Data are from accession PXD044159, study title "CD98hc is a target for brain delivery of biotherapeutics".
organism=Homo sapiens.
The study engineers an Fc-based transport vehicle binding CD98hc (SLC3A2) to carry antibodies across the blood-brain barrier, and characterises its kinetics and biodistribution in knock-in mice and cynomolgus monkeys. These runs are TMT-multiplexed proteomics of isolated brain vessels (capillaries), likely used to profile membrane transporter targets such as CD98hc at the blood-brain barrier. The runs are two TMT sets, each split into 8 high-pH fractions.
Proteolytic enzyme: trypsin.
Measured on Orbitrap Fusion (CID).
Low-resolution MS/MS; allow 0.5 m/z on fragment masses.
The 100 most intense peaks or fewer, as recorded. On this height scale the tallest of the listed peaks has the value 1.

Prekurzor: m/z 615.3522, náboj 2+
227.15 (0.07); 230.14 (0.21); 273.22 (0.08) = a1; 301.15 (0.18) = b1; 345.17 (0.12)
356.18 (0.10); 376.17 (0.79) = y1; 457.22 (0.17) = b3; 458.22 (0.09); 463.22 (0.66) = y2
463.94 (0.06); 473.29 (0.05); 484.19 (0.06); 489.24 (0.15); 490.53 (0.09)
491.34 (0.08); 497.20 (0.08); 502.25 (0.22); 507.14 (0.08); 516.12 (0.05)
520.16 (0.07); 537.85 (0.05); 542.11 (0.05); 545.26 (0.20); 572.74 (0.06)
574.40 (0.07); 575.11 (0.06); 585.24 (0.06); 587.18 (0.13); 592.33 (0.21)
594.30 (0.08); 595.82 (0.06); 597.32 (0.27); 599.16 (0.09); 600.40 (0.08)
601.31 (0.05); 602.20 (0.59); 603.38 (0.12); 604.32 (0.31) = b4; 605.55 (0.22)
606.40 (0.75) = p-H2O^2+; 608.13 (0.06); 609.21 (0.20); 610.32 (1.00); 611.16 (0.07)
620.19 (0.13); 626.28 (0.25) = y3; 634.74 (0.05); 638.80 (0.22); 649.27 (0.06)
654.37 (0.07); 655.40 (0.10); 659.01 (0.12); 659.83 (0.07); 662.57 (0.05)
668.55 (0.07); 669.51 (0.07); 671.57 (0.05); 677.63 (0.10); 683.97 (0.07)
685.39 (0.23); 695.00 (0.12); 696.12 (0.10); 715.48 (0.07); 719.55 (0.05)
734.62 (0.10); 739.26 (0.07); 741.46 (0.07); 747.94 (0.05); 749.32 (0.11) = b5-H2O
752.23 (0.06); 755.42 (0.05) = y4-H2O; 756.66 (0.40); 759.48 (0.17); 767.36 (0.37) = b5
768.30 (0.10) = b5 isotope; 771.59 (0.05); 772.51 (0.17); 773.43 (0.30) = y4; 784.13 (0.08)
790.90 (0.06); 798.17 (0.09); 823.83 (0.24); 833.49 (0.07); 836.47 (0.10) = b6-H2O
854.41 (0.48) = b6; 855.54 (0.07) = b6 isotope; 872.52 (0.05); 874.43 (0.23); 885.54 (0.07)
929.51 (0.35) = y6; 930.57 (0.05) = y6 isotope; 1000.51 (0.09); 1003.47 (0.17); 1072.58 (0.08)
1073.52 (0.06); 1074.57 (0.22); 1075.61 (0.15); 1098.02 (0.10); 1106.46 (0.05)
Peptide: [TMT6plex]-AVGM[Oxidation]YSK[TMT6plex]
Probability correct: 95%
Calculated mass: 1228.6891 Da
Precursor error: +0.6 ppm
Explained intensity: 34%
Cleavages seen: 5 of 6
Protein: Dynein axonemal heavy chain 11 (DNAH11, Q96DT5)
Residues: 1676-1682